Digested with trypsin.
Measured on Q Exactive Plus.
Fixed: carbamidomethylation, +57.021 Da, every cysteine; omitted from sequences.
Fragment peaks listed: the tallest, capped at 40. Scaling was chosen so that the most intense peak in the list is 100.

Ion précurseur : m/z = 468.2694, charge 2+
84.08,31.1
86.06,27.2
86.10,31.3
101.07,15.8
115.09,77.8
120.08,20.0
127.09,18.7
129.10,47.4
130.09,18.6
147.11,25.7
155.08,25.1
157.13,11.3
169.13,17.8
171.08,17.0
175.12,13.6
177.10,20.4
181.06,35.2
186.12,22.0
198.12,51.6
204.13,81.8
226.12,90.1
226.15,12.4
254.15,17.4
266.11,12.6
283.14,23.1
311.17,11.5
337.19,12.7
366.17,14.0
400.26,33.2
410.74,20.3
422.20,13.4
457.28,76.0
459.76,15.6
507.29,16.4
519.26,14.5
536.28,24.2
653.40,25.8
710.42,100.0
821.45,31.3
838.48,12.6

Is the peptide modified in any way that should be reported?
No modifications to list.

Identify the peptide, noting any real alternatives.
PQGPVGPVGK
ID confidence: 99%

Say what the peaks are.
147.11,y1
204.13,y2
400.26,y4
457.28,y5
653.40,y7
710.42,y8
838.48,y9
226.12,b2
283.14,b3
536.28,b6
129.10,y1-H2O
130.09,y1-NH3
186.12,y2-H2O
821.45,y9-NH3
266.11,b3-NH3
519.26,b6-NH3
198.12,a2
459.76,parent-NH3(2+)
127.09,GP-CO internal
155.08,GP internal
254.15,GPV internal
311.17,GPVG internal
507.29,PVGPVG internal
84.08,imm(K-NH3)
101.07,imm(Q)

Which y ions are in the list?
y1, y2, y4, y5, y7, y8 and y9.

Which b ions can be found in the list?
b2, b3 and b6.